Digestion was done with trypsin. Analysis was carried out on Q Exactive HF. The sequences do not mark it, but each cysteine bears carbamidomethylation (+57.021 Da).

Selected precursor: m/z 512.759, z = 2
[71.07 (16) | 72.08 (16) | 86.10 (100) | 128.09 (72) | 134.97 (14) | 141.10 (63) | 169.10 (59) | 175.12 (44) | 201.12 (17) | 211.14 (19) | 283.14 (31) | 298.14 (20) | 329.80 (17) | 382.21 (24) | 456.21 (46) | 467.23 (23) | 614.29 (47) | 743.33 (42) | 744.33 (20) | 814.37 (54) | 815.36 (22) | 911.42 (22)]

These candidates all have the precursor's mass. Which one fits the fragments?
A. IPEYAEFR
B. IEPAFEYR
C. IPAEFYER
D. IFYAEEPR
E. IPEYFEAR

The answer is C.

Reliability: 99%
Peak annotations:
- y1 +R, 175.12
- y4 +FYE, 614.29
- y5 +E, 743.33
- y6 +A, 814.37
- y7 +P, 911.42
- y7++, 456.21
- b2 +IP, 211.14
- internal-PA-CO, 141.10
- internal-PA, 169.10
- Imm-L/I, 86.10